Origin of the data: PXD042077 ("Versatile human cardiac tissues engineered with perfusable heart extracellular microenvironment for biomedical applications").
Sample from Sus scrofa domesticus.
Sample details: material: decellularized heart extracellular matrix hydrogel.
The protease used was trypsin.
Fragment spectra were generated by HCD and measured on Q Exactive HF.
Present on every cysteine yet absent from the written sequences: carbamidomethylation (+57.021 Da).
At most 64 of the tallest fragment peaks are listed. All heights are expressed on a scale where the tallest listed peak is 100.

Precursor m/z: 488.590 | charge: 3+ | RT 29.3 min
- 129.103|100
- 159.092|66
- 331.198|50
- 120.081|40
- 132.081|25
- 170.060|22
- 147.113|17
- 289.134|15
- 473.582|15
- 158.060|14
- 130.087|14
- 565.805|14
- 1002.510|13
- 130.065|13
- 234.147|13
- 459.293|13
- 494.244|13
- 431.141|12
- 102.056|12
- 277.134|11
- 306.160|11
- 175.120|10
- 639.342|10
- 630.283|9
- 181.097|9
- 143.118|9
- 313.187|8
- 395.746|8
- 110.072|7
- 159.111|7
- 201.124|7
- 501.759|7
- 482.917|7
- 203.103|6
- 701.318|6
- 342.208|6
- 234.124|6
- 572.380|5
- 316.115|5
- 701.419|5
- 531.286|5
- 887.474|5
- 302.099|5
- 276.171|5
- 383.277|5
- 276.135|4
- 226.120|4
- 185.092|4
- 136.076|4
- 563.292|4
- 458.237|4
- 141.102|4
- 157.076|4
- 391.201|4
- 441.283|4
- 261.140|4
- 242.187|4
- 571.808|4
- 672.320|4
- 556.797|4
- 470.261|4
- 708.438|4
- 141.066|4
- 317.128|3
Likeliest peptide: WFKDGEEIKPSK - 99%
Modifications: none; Molecular formula: C68H102N16O20; Calculated mass: 1462.7456 Da; Order taken from the database: D4-E6
Fragment matches:
129.103: y1-H2O
159.092: imm W
331.198: y3
120.081: imm F
147.113: y1
130.087: y1-NH3
565.805: y10 2+
1002.510: y9
234.147: y2
459.293: y4
431.141: internal-DGEE
102.056: imm E
306.160: a2
639.342: y11 2+
313.187: y3-H2O
501.759: y9 2+
482.917: p-NH3 3+
342.208: y6-H2O 2+
572.380: y5
316.115: internal-GEE
701.419: y6
302.099: internal-DGE
276.171: internal-FK
185.092: internal-PS
391.201: internal-FKD
441.283: y4-H2O
242.187: internal-IK
556.797: y10-H2O 2+